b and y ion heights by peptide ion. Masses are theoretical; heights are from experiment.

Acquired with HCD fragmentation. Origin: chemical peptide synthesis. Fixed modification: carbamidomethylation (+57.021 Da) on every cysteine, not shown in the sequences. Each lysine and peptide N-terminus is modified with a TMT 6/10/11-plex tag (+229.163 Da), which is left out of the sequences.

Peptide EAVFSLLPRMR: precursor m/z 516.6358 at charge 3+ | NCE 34
BEGIN PEAKS
• 175.119: 60 = y1
• 280.160: 33 = y4++
• 306.159: 9 = y2
• 336.702: 20 = y5++
• 359.213: 16 = b1
• 393.244: 16 = y6++
• 430.250: 33 = b2
• 436.760: 11 = y7++
• 510.295: 25 = y8++
• 529.318: 96 = b3
• 559.313: 100 = y4
• 559.829: 15 = y9++
• 595.347: 53 = y10++
• 621.874: 42 = b9++
• 672.397: 25 = y5
• 676.387: 49 = b4
• 687.394: 29 = b10++
• 763.419: 91 = b5
• 785.481: 9 = y6
• 872.513: 9 = y7
• 876.503: 65 = b6
• 989.587: 7 = b7
END PEAKS

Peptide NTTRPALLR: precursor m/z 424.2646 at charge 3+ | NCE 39
BEGIN PEAKS
• 175.119: 100 = y1
• 285.192: 18 = y5++
• 288.203: 12 = y2
• 344.213: 31 = b1
• 351.708: 30 = b4++
• 363.243: 3 = y6++
• 400.235: 4 = b5++
• 401.287: 18 = y3
• 413.767: 6 = y7++
• 435.753: 36 = b6++
• 445.261: 32 = b2
• 464.290: 6 = y8++
• 472.324: 28 = y4
• 492.295: 27 = b7++
• 546.308: 14 = b3
• 548.837: 9 = b8++
• 569.377: 85 = y5
• 799.462: 1 = b5
• 983.584: 1 = b7
END PEAKS

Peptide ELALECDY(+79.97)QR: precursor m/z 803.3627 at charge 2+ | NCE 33
BEGIN PEAKS
• 175.119: 73 = y1
• 303.178: 10 = y2
• 359.213: 100 = b1
• 472.297: 60 = b2
• 543.334: 79 = b3
• 546.207: 83 = y3
• 656.418: 55 = b4
• 661.234: 7 = y4
• 785.461: 46 = b5
• 821.265: 27 = y5
• 945.491: 7 = b6
• 950.307: 13 = y6
• 1060.518: 39 = b7
• 1063.391: 20 = y7
• 1134.429: 25 = y8
• 1247.513: 26 = y9
• 1303.548: 7 = b8
• 1431.606: 15 = b9
END PEAKS

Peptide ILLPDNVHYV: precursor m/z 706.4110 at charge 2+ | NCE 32
BEGIN PEAKS
• 281.150: 11 = y2
• 343.254: 17 = b1
• 418.208: 46 = y3
• 456.338: 17 = b2
• 517.277: 2 = y4
• 566.340: 83 = b8++
• 569.422: 64 = b3
• 631.320: 4 = y5
• 647.871: 21 = b9++
• 781.502: 24 = b5
• 843.400: 7 = y7
• 895.545: 66 = b6
• 994.613: 100 = b7
• 1069.568: 2 = y9
• 1131.672: 3 = b8
END PEAKS

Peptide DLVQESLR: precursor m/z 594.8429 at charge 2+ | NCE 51
BEGIN PEAKS
• 175.119: 56 = y1
• 288.203: 6 = y2
• 345.197: 100 = b1
• 375.235: 14 = y3
• 458.281: 80 = b2
• 504.278: 3 = y4
• 557.350: 41 = b3
• 632.336: 2 = y5
• 685.408: 14 = b4
• 731.405: 2 = y6
• 814.451: 4 = b5
• 844.489: 5 = y7
END PEAKS

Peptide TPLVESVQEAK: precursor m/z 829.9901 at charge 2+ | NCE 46
BEGIN PEAKS
• 331.218: 100 = b1
• 376.276: 47 = y1
• 428.271: 5 = b2
• 447.313: 45 = y2
• 541.355: 47 = b3
• 576.355: 21 = y3
• 640.423: 21 = b4
• 704.414: 17 = y4
• 769.466: 20 = b5
• 803.482: 6 = y5
• 856.498: 14 = b6
• 890.514: 8 = y6
• 1019.557: 5 = y7
• 1118.625: 3 = y8
• 1328.762: 2 = y10
END PEAKS

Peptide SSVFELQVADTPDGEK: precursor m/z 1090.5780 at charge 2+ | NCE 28
BEGIN PEAKS
• 317.202: 7 = b1
• 376.276: 25 = y1
• 404.234: 11 = b2
• 503.303: 24 = b3
• 562.340: 100 = y3
• 650.371: 24 = b4
• 677.367: 6 = y4
• 774.419: 50 = y5
• 779.414: 46 = b5
• 875.467: 70 = y6
• 892.498: 37 = b6
• 990.494: 20 = y7
• 1020.556: 35 = b7
• 1061.531: 43 = y8
• 1119.625: 33 = b8
• 1160.600: 21 = y9
• 1190.662: 13 = b9
• 1288.658: 19 = y10
• 1305.689: 47 = b10
• 1401.742: 12 = y11
• 1406.736: 14 = b11
• 1618.816: 16 = b13
END PEAKS

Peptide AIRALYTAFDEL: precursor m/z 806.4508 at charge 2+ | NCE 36
BEGIN PEAKS
• 132.102: 3 = y1
• 261.145: 2 = y2
• 301.207: 4 = b1
• 376.171: 1 = y3
• 414.291: 2 = b2
• 459.292: 4 = b6++
• 509.816: 12 = b7++
• 545.335: 19 = b8++
• 570.393: 2 = b3
• 618.869: 12 = b9++
• 641.430: 1 = b4
• 676.382: 100 = b10++
• 740.904: 20 = b11++
• 754.514: 2 = b5
• 917.577: 2 = b6
• 1018.625: 3 = b7
• 1089.662: 7 = b8
• 1198.610: 1 = y10
• 1236.730: 2 = b9
• 1311.694: 1 = y11
• 1351.757: 6 = b10
END PEAKS